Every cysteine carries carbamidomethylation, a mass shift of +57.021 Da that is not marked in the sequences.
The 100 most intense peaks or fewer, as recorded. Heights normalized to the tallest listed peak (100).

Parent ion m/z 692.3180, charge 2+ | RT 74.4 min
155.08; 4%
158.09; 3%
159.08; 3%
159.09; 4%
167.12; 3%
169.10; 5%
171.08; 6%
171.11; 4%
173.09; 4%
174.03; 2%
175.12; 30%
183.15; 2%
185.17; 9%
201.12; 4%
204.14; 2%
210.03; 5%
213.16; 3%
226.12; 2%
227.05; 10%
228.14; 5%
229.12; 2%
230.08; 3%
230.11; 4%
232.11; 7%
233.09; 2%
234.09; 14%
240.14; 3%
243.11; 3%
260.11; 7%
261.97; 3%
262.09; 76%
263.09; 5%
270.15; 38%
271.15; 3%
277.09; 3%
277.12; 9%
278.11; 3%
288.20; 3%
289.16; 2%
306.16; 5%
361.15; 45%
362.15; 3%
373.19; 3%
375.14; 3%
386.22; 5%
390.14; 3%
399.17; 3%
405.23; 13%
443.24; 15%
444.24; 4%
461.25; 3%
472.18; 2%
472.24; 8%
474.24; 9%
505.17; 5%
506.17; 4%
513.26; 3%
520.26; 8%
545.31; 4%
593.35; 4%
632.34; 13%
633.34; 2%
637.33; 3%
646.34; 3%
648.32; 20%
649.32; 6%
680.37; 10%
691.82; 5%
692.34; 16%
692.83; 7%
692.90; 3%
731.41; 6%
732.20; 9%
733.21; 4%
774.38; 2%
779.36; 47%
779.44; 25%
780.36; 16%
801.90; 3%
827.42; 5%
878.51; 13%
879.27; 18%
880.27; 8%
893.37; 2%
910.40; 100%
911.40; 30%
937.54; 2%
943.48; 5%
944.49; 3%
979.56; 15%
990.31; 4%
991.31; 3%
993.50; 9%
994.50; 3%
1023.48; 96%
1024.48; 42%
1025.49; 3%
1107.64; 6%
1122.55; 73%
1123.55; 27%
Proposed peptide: TCVIMMQDVMR [0.99]
Theoretical neutral mass: 1382.6179 Da
Mass error: +2.6 ppm
Explained intensity: 63%
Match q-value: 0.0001
Measured neutral mass: 1382.621 Da
Order not fixed by the main ion series: T1-C2
Peaks accounted for:
| m/z | ion |
|---|---|
| 158.09 | y1-NH3 |
| 175.12 | y1 |
| 185.17 | internal VI-CO |
| 213.16 | internal VI |
| 232.11 | internal CV-CO |
| 234.09 | a2 |
| 260.11 | internal CV |
| 262.09 | b2 |
| 263.09 | internal MM |
| 306.16 | y2 |
| 361.15 | b3 |
| 373.19 | internal CVI |
| 375.14 | internal MQD |
| 405.23 | y3 |
| 474.24 | b4 |
| 506.17 | internal MMQD |
| 520.26 | y4 |
| 648.32 | y5 |
| 649.32 | y5 isotope |
| 779.36 | y6 |
| 780.36 | y6 isotope |
| 893.37 | y7-NH3 |
| 910.40 | y7 |
| 911.40 | y7 isotope |
| 1023.48 | y8 |
| 1024.48 | y8 isotope |
| 1025.49 | y8 2nd isotope |
| 1122.55 | y9 |
| 1123.55 | y9 isotope |

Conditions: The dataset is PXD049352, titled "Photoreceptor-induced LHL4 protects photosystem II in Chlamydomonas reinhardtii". Sampled organism(s): Chlamydomonas reinhardtii. Enzyme used for proteolysis: trypsin. Instrument = Orbitrap Exploris 480.